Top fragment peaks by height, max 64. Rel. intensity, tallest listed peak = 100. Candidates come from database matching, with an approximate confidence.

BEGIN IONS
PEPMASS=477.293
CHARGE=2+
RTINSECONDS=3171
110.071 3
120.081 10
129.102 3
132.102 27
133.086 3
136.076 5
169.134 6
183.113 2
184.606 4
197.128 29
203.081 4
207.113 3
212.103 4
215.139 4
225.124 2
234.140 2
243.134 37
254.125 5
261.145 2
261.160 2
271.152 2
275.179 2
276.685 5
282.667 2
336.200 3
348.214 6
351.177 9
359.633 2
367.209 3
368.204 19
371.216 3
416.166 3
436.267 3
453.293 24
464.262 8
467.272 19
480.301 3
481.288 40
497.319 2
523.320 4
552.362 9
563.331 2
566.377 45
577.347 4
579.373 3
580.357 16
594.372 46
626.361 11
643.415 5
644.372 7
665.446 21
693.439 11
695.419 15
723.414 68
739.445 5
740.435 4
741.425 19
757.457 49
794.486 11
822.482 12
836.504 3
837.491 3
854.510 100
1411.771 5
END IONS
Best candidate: VPNRIIEI (prob. 99%)
Elemental formula: C43H76N12O12
Share of listed intensity explained: 70%
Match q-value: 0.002
Protein match: Myeloid cell nuclear differentiation antigen (MNDA, P41218)
Observed mass: 952.571 Da
Annotated peaks: 132.10 = y1; 261.15 = y2; 643.42 = y5; 757.46 = y6; 854.51 = y7; 197.13 = b2; 467.27 = b4; 234.14 = b4²⁺; 580.36 = b5; 693.44 = b6; 822.48 = b7; 243.13 = y2-H2O; 739.45 = y6-H2O; 740.44 = y6-NH3; 836.50 = y7-H2O; 837.49 = y7-NH3; 563.33 = b5-NH3; 169.13 = a2; 552.36 = a5; 665.45 = a6; 794.49 = a7; 212.10 = int. PN; 271.15 = int. NR; 368.20 = int. PNR; 481.29 = int. PNRI; 497.32 = int. NRII; 594.37 = int. PNRII; 723.41 = int. PNRIIE

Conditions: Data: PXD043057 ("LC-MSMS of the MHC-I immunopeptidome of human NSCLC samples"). The analysed material came from Homo sapiens. Recorded for this sample: material: lung tumor tissue; clinical group: non-small cell lung carcinoma; extract: MHC class I immunoprecipitation (W6/32), eluted peptides. Proteolytic digestion was not part of the sample preparation. Spectra from orbitrap.